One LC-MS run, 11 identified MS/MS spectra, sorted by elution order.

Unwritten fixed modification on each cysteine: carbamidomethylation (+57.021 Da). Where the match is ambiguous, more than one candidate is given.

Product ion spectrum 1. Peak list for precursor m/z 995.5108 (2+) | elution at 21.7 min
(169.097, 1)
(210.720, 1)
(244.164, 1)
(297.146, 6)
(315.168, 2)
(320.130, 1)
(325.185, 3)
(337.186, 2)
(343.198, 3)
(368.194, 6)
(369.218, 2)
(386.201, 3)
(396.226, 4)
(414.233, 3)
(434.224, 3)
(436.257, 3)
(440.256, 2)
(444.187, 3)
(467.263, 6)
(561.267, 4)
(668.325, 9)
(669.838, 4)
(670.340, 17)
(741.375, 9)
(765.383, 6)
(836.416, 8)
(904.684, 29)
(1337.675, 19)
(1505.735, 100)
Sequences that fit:
1. AAVTAAPAPAVEAEAPEAEPK | 0.90
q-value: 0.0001
Organism: Chlamydomonas reinhardtii
Order not fixed by the main ion series: A1-T4, P7-A8, P9-E14, P16-E19, P20-K21
Marked peaks:
(169.097, 1) AP internal
(210.720, 1) none
(244.164, 1) y2
(297.146, 6) none
(315.168, 2) none
(320.130, 1) none
(325.185, 3) b4-H2O
(337.186, 2) APAP internal
(343.198, 3) b4
(368.194, 6) none
(369.218, 2) none
(386.201, 3) none
(396.226, 4) b5-H2O
(414.233, 3) b5
(434.224, 3) none
(436.257, 3) PAPAV internal
(440.256, 2) none
(444.187, 3) none
(467.263, 6) b6-H2O
(561.267, 4) none
(668.325, 9) none
(669.838, 4) none
(670.340, 17) y6
(741.375, 9) y7
(765.383, 6) none
(836.416, 8) none
(904.684, 29) none
(1337.675, 19) y13
(1505.735, 100) y15

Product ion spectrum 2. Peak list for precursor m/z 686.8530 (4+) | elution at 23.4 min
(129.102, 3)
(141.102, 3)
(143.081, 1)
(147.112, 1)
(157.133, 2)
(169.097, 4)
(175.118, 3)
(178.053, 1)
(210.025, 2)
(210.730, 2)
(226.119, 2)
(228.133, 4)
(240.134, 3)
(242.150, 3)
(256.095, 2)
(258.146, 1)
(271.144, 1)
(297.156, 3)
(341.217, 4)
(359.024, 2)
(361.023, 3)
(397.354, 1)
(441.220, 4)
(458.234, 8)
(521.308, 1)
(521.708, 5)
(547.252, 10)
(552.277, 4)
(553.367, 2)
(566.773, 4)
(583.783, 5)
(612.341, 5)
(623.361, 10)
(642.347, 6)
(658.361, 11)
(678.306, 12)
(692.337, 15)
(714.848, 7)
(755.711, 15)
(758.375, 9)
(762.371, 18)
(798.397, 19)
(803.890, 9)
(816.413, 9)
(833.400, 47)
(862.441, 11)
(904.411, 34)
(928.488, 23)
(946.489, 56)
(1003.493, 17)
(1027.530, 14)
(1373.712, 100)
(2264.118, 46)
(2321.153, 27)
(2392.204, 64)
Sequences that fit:
1. ALPAAGPDGVRPPSPNDSVIASKENER | 0.90
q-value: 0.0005
Organism: Chlamydomonas reinhardtii
Order not fixed by the main ion series: A1-A4, P7-V19, S22-K23, E24-E26
Marked peaks:
(129.102, 3) none
(141.102, 3) PA-CO internal
(143.081, 1) AA internal
(147.112, 1) none
(157.133, 2) a2
(169.097, 4) PA internal
(175.118, 3) y1
(178.053, 1) none
(210.025, 2) none
(210.730, 2) none
(226.119, 2) AGP internal
(228.133, 4) none
(240.134, 3) PAA internal
(242.150, 3) none
(256.095, 2) none
(258.146, 1) KE internal
(271.144, 1) none
(297.156, 3) PAAG internal
(341.217, 4) none
(359.024, 2) none
(361.023, 3) none
(397.354, 1) none
(441.220, 4) none
(458.234, 8) none
(521.308, 1) none
(521.708, 5) none
(547.252, 10) y4
(552.277, 4) none
(553.367, 2) none
(566.773, 4) none
(583.783, 5) none
(612.341, 5) none
(623.361, 10) none
(642.347, 6) none
(658.361, 11) none
(678.306, 12) none
(692.337, 15) none
(714.848, 7) none
(755.711, 15) none
(758.375, 9) none
(762.371, 18) y6
(798.397, 19) b17-NH3++
(803.890, 9) none
(816.413, 9) none
(833.400, 47) y7
(862.441, 11) none
(904.411, 34) none
(928.488, 23) y8-H2O
(946.489, 56) y8
(1003.493, 17) none
(1027.530, 14) none
(1373.712, 100) none
(2264.118, 46) y21
(2321.153, 27) y22
(2392.204, 64) y23

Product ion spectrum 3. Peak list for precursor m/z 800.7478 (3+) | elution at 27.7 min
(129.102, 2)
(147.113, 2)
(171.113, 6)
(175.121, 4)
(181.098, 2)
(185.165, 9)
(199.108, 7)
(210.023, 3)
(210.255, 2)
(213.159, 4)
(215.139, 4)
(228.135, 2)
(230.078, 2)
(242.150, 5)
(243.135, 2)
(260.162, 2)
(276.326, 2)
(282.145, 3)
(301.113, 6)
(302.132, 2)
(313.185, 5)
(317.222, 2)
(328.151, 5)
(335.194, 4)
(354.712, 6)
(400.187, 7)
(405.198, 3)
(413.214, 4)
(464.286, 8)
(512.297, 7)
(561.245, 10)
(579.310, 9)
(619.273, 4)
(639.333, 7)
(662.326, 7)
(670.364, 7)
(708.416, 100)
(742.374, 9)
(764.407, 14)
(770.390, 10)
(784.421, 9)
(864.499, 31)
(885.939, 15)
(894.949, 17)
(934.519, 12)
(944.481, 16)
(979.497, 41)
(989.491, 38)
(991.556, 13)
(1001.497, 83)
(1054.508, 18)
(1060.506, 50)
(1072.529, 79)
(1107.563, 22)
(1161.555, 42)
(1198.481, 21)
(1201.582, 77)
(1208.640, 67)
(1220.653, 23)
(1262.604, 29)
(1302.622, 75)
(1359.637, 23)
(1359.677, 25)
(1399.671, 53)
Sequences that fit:
1. VLNDAVSEGGHLTQDGVPVVTHR | 0.90
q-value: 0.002
Organism: Chlamydomonas reinhardtii
Order not fixed by the main ion series: V1-L2, N3-A5, S7-L12, T13-D15, G16-V17, P18-V19, V20-H22
Marked peaks:
(129.102, 2) none
(147.113, 2) none
(171.113, 6) none
(175.121, 4) y1
(181.098, 2) none
(185.165, 9) a2
(199.108, 7) none
(210.023, 3) none
(210.255, 2) none
(213.159, 4) b2
(215.139, 4) none
(228.135, 2) none
(230.078, 2) none
(242.150, 5) none
(243.135, 2) none
(260.162, 2) none
(276.326, 2) none
(282.145, 3) none
(301.113, 6) NDA internal
(302.132, 2) none
(313.185, 5) none
(317.222, 2) none
(328.151, 5) none
(335.194, 4) none
(354.712, 6) y6++
(400.187, 7) none
(405.198, 3) none
(413.214, 4) none
(464.286, 8) none
(512.297, 7) y4
(561.245, 10) none
(579.310, 9) none
(619.273, 4) none
(639.333, 7) none
(662.326, 7) none
(670.364, 7) none
(708.416, 100) y6
(742.374, 9) none
(764.407, 14) none
(770.390, 10) none
(784.421, 9) none
(864.499, 31) y8
(885.939, 15) y17-H2O++
(894.949, 17) y17++
(934.519, 12) none
(944.481, 16) y18++
(979.497, 41) none
(989.491, 38) none
(991.556, 13) none
(1001.497, 83) none
(1054.508, 18) none
(1060.506, 50) none
(1072.529, 79) none
(1107.563, 22) none
(1161.555, 42) none
(1198.481, 21) none
(1201.582, 77) none
(1208.640, 67) y11
(1220.653, 23) none
(1262.604, 29) none
(1302.622, 75) none
(1359.637, 23) none
(1359.677, 25) none
(1399.671, 53) none

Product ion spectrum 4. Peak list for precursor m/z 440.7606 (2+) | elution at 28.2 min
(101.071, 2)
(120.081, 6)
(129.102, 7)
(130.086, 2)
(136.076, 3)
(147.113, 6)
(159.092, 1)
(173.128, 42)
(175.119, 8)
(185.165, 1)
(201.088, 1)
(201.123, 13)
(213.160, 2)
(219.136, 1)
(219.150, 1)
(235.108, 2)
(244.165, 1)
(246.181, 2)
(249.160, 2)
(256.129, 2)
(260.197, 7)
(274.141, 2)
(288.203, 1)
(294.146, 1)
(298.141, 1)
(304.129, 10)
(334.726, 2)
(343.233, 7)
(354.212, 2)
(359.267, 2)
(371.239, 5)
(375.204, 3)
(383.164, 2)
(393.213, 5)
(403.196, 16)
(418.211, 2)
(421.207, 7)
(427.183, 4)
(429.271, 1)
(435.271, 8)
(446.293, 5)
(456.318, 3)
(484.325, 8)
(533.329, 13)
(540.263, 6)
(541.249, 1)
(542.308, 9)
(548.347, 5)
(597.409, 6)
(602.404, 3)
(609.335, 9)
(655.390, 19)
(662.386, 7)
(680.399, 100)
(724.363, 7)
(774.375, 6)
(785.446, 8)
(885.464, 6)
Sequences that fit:
1. TVFSSVIK | 0.99
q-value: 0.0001
Order not fixed by the main ion series: T1-V2
Marked peaks:
(101.071, 2) none
(120.081, 6) imm F
(129.102, 7) y1-H2O
(130.086, 2) y1-NH3
(136.076, 3) none
(147.113, 6) y1
(159.092, 1) none
(173.128, 42) a2
(175.119, 8) none
(185.165, 1) VI-CO internal
(201.088, 1) none
(201.123, 13) b2
(213.160, 2) VI internal
(219.136, 1) none
(219.150, 1) none
(235.108, 2) FS internal
(244.165, 1) none
(246.181, 2) none
(249.160, 2) none
(256.129, 2) SSV-H2O internal
(260.197, 7) y2
(274.141, 2) SSV internal
(288.203, 1) none
(294.146, 1) none
(298.141, 1) none
(304.129, 10) none
(334.726, 2) none
(343.233, 7) none
(354.212, 2) none
(359.267, 2) y3
(371.239, 5) none
(375.204, 3) none
(383.164, 2) none
(393.213, 5) none
(403.196, 16) none
(418.211, 2) none
(421.207, 7) VFSS internal
(427.183, 4) none
(429.271, 1) y4-NH3
(435.271, 8) none
(446.293, 5) y4
(456.318, 3) none
(484.325, 8) none
(533.329, 13) y5
(540.263, 6) none
(541.249, 1) none
(542.308, 9) none
(548.347, 5) none
(597.409, 6) none
(602.404, 3) none
(609.335, 9) none
(655.390, 19) none
(662.386, 7) y6-H2O
(680.399, 100) y6
(724.363, 7) none
(774.375, 6) none
(785.446, 8) none
(885.464, 6) none

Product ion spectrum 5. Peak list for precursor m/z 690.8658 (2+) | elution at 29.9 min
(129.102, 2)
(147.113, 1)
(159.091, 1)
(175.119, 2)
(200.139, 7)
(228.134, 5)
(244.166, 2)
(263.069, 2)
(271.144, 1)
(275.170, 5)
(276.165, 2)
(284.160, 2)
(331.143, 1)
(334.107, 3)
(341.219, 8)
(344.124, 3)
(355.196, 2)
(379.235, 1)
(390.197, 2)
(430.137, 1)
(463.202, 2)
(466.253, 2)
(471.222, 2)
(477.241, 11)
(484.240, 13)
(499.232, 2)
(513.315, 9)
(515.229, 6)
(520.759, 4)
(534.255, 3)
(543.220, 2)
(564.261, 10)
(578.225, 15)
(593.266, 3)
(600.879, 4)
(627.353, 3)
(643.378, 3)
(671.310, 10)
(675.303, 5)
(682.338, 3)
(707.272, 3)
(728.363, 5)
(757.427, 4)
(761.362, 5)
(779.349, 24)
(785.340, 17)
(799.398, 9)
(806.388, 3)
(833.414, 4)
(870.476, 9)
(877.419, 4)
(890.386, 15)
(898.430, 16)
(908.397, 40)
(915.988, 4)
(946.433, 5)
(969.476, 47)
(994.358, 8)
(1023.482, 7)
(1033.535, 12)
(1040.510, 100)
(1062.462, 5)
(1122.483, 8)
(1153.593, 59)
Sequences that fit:
1. NLLAALNHEETR | 0.99
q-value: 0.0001
Organism: Chlamydomonas reinhardtii
Order not fixed by the main ion series: N1-L2, L6-N7
Marked peaks:
(129.102, 2) none
(147.113, 1) none
(159.091, 1) none
(175.119, 2) y1
(200.139, 7) a2
(228.134, 5) b2
(244.166, 2) none
(263.069, 2) none
(271.144, 1) none
(275.170, 5) none
(276.165, 2) y2
(284.160, 2) none
(331.143, 1) none
(334.107, 3) none
(341.219, 8) b3
(344.124, 3) none
(355.196, 2) none
(379.235, 1) none
(390.197, 2) none
(430.137, 1) none
(463.202, 2) none
(466.253, 2) none
(471.222, 2) none
(477.241, 11) none
(484.240, 13) none
(499.232, 2) none
(513.315, 9) none
(515.229, 6) none
(520.759, 4) y9++
(534.255, 3) y4
(543.220, 2) none
(564.261, 10) none
(578.225, 15) none
(593.266, 3) none
(600.879, 4) none
(627.353, 3) none
(643.378, 3) none
(671.310, 10) y5
(675.303, 5) none
(682.338, 3) none
(707.272, 3) none
(728.363, 5) none
(757.427, 4) none
(761.362, 5) none
(779.349, 24) none
(785.340, 17) none
(799.398, 9) none
(806.388, 3) none
(833.414, 4) none
(870.476, 9) none
(877.419, 4) none
(890.386, 15) none
(898.430, 16) y7
(908.397, 40) none
(915.988, 4) none
(946.433, 5) none
(969.476, 47) y8
(994.358, 8) none
(1023.482, 7) y9-NH3
(1033.535, 12) none
(1040.510, 100) y9
(1062.462, 5) none
(1122.483, 8) none
(1153.593, 59) y10
Probably co-isolated: SPVAEPFAM[+15.9949]DVESQSSDGAK (3+), giving 147.113 [y1], 275.170 [y3], 284.160 [b3], 355.196 [b4], 390.197 [y4], 484.240 [b5], 564.261 [y6], 728.363 [b7], 779.349 [y8], 799.398 [b8], 908.397 [y9], 946.433 [b9], 1122.483 [y11]

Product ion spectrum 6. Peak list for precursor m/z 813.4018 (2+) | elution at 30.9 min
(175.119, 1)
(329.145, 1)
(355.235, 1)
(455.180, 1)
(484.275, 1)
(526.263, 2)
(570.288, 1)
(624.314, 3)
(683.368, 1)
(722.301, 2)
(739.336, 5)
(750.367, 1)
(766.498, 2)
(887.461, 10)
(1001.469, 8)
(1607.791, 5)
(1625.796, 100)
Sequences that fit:
1. [-17.0265]-QLRQDDYVVSTYR | 0.90
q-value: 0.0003
Organism: Chlamydomonas reinhardtii
Order not fixed by the main ion series: Q1-D5, Y7-V8, S10-Y12
Marked peaks:
(175.119, 1) y1
(329.145, 1) none
(355.235, 1) none
(455.180, 1) none
(484.275, 1) none
(526.263, 2) y4
(570.288, 1) none
(624.314, 3) b5
(683.368, 1) none
(722.301, 2) none
(739.336, 5) b6
(750.367, 1) none
(766.498, 2) none
(887.461, 10) y7
(1001.469, 8) b8
(1607.791, 5) none
(1625.796, 100) parent

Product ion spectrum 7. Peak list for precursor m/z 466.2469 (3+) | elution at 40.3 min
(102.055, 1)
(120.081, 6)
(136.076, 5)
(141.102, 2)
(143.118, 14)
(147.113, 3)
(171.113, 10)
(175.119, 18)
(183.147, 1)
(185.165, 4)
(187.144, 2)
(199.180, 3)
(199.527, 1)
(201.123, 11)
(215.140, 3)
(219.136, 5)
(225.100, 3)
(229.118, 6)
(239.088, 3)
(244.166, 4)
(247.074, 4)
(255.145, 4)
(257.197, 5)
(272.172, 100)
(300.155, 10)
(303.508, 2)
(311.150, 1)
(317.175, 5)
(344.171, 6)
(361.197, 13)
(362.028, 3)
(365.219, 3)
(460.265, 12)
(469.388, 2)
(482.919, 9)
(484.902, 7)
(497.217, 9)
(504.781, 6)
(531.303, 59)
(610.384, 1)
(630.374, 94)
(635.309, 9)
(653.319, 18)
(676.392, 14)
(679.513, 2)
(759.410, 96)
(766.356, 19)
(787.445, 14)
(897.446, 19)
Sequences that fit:
1. IDMIHSSILDPR | 0.90
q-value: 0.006
Order not fixed by the main ion series: I1-D2, M3-I8, L9-D10
Marked peaks:
(102.055, 1) none
(120.081, 6) none
(136.076, 5) none
(141.102, 2) none
(143.118, 14) none
(147.113, 3) none
(171.113, 10) none
(175.119, 18) y1
(183.147, 1) none
(185.165, 4) none
(187.144, 2) none
(199.180, 3) none
(199.527, 1) none
(201.123, 11) a2
(215.140, 3) none
(219.136, 5) none
(225.100, 3) none
(229.118, 6) b2
(239.088, 3) none
(244.166, 4) none
(247.074, 4) none
(255.145, 4) y2-NH3
(257.197, 5) none
(272.172, 100) y2
(300.155, 10) none
(303.508, 2) none
(311.150, 1) none
(317.175, 5) none
(344.171, 6) none
(361.197, 13) none
(362.028, 3) none
(365.219, 3) none
(460.265, 12) none
(469.388, 2) none
(482.919, 9) none
(484.902, 7) none
(497.217, 9) DMIH internal
(504.781, 6) none
(531.303, 59) none
(610.384, 1) none
(630.374, 94) none
(635.309, 9) none
(653.319, 18) none
(676.392, 14) none
(679.513, 2) none
(759.410, 96) none
(766.356, 19) b7-H2O
(787.445, 14) none
(897.446, 19) b8

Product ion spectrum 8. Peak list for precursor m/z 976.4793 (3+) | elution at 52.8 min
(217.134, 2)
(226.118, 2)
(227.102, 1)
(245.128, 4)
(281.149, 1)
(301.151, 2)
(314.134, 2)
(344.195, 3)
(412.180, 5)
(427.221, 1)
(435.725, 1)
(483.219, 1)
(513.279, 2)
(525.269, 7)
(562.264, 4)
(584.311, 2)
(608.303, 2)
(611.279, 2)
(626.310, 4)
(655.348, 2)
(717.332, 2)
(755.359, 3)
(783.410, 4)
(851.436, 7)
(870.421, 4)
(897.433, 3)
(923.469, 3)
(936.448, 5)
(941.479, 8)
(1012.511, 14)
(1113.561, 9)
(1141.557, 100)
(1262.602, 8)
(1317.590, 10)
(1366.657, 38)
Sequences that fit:
1. RVEQAAQSAAEPQPDTLGAAPEGQPFVY | 0.90
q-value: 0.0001
Organism: Chlamydomonas reinhardtii
Order not fixed by the main ion series: R1-Q4, P12-Q13, P14-A20, P21-Q24, P25-F26, V27-Y28
Marked peaks:
(217.134, 2) PF-CO internal
(226.118, 2) PQ internal
(227.102, 1) EP internal
(245.128, 4) PF internal
(281.149, 1) y2
(301.151, 2) none
(314.134, 2) PDT internal
(344.195, 3) PFV internal
(412.180, 5) PEGQ internal
(427.221, 1) PDTL internal
(435.725, 1) b8++
(483.219, 1) none
(513.279, 2) b4
(525.269, 7) y4
(562.264, 4) none
(584.311, 2) b5
(608.303, 2) none
(611.279, 2) none
(626.310, 4) none
(655.348, 2) b6
(717.332, 2) none
(755.359, 3) none
(783.410, 4) b7
(851.436, 7) none
(870.421, 4) none
(897.433, 3) none
(923.469, 3) b9-H2O
(936.448, 5) y8
(941.479, 8) b9
(1012.511, 14) b10
(1113.561, 9) a11
(1141.557, 100) b11
(1262.602, 8) none
(1317.590, 10) none
(1366.657, 38) b13

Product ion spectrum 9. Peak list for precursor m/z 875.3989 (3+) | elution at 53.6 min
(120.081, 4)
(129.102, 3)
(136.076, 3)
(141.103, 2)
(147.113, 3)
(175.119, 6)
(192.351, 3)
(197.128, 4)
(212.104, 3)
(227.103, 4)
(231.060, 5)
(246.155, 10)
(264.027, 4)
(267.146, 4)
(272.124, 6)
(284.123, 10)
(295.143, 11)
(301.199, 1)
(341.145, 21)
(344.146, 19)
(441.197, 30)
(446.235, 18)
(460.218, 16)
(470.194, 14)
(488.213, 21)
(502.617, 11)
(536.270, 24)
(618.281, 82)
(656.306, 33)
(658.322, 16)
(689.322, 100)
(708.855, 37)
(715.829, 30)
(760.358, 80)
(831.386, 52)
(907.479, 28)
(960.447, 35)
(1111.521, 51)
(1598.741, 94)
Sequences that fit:
1. DDLPVPGGEFPAPADGEEAAAGDAEAR | 0.90
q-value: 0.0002
Organism: Chlamydomonas reinhardtii
Order not fixed by the main ion series: V5-E17, G22-D23, A24-E25
Marked peaks:
(120.081, 4) imm F
(129.102, 3) none
(136.076, 3) none
(141.103, 2) none
(147.113, 3) none
(175.119, 6) y1
(192.351, 3) none
(197.128, 4) PV internal
(212.104, 3) PGG internal
(227.103, 4) none
(231.060, 5) b2
(246.155, 10) y2
(264.027, 4) none
(267.146, 4) none
(272.124, 6) EAA internal
(284.123, 10) PAD internal
(295.143, 11) none
(301.199, 1) none
(341.145, 21) PGGE internal
(344.146, 19) b3
(441.197, 30) b4
(446.235, 18) y4
(460.218, 16) none
(470.194, 14) none
(488.213, 21) PGGEF internal
(502.617, 11) none
(536.270, 24) none
(618.281, 82) y6
(656.306, 33) none
(658.322, 16) none
(689.322, 100) y7
(708.855, 37) none
(715.829, 30) none
(760.358, 80) y8
(831.386, 52) y9
(907.479, 28) none
(960.447, 35) y10
(1111.521, 51) none
(1598.741, 94) none

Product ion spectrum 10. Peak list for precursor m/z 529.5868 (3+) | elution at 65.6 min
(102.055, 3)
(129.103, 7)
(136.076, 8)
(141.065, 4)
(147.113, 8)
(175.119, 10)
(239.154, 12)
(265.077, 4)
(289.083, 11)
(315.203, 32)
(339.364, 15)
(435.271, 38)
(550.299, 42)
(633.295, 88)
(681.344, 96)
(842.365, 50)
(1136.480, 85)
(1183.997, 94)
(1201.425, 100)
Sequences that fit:
1. ARFEELCMDLFR | 0.90
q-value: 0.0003
Order not fixed by the main ion series: A1-E5, L6-C7, L10-F11
Marked peaks:
(102.055, 3) imm E
(129.103, 7) none
(136.076, 8) none
(141.065, 4) none
(147.113, 8) none
(175.119, 10) y1
(239.154, 12) none
(265.077, 4) none
(289.083, 11) none
(315.203, 32) none
(339.364, 15) none
(435.271, 38) y3
(550.299, 42) y4
(633.295, 88) b5
(681.344, 96) y5
(842.365, 50) none
(1136.480, 85) none
(1183.997, 94) none
(1201.425, 100) none

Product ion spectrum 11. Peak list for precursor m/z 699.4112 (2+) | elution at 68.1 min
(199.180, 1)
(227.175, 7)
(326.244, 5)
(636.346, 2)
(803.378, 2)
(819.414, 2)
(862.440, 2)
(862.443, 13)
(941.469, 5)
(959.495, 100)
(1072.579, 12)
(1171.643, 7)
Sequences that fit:
1. LLVIPPELGYGAR | 0.90
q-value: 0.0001
Order not fixed by the main ion series: P6-E7, L8-R13
Marked peaks:
(199.180, 1) a2
(227.175, 7) b2
(326.244, 5) b3
(636.346, 2) y6
(803.378, 2) none
(819.414, 2) none
(862.440, 2) none
(862.443, 13) y8
(941.469, 5) none
(959.495, 100) y9
(1072.579, 12) y10
(1171.643, 7) y11

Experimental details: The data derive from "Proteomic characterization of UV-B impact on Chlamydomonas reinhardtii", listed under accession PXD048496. Taxon: Chlamydomonas reinhardtii. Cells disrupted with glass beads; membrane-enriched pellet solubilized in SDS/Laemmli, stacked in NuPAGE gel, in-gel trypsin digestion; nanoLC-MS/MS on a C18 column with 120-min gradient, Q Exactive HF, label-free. Recorded for this sample: material: cells, membrane-enriched pellet; treatment: UV-B; time: 16 h; medium: High Salt Medium. Digestion of the proteins employed trypsin. The measurements were made on Q Exactive HF.